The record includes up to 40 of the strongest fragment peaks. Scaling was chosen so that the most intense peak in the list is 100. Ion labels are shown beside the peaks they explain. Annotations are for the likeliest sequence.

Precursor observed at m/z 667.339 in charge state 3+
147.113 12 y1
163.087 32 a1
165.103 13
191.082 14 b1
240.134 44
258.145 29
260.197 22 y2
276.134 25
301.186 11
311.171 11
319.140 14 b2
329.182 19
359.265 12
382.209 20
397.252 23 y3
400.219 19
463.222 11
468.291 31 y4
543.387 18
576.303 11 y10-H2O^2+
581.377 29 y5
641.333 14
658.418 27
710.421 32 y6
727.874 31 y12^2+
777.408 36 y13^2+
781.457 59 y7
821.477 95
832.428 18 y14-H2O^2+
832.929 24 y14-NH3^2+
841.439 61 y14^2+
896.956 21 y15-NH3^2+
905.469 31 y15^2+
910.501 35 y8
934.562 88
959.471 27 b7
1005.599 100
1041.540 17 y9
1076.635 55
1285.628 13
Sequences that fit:
1. [Carbamyl]-FQQVREQMEAEIAHLK - 0.99
Formula: C86H138N26O27S
Monoisotopic mass: 1998.9945 Da
Share of listed intensity explained: 48%
Bonds covered: 13 of 15
From protein: Kinectin (KTN1, Q86UP2)
Location: 408-423
Taxon: Homo sapiens
Residues whose order the peaks leave open: R5-Q7
Likely interfering peptide: GSLAALYDLAVLK, 2+, precursor 667.39. Ions: b3 258.15, b4 329.18, y3 359.27, b5 400.22, y5 543.39, y6 658.42, y7 821.48, y8 934.56, y9 1005.60, y10 1076.64

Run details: The material is from Homo sapiens. Recorded for this sample: strain: U2OS; treatment: untreated; time: 0 h; extract: His10-SUMO-2 conjugate purification (denaturing). Proteins were digested with trypsin. MS/MS fragmentation: HCD.